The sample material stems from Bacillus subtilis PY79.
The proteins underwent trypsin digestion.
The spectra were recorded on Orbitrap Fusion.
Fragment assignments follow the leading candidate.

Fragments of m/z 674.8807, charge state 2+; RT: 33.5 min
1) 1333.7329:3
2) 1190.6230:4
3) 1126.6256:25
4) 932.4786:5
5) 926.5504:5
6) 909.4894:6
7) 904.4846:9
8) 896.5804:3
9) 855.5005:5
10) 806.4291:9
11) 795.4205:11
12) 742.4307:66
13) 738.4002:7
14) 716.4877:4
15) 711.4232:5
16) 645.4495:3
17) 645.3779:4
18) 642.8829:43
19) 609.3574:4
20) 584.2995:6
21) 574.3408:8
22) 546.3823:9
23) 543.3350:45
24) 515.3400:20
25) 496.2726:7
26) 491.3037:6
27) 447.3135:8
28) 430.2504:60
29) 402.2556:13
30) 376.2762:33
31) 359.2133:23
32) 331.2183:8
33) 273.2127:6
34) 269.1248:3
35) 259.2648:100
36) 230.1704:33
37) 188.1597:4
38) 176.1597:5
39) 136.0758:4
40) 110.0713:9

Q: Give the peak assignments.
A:
  376.2762 y1
  491.3037 y2
  806.4291 y5
  359.2133 b1
  430.2504 b2
  543.3350 b3
  711.4232 b5
  574.3408 y3-CH4SO
  645.3779 y4-CH4SO
  742.4307 y5-CH4SO
  926.5504 y7-CH4SO
  909.4894 b7-CH4SO
  331.2183 a1
  402.2556 a2
  515.3400 a3
  642.8829 parent-CH4SO²⁺
  230.1704 tag ion

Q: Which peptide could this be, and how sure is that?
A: (+229.16)-EAIPAM(+15.99)DK(+229.16)
Match confidence: confident
Apparently also in the isolation window: (+229.16)-HEIEGHEPM(+15.99)AVVAK(+229.16)/3 at m/z 674.37, with y2 447.3135, b2 496.2726, y3 546.3823, b3 609.3574, y4 645.4495, y5 716.4877, b4 738.4002, b5 795.4205, b6 932.4786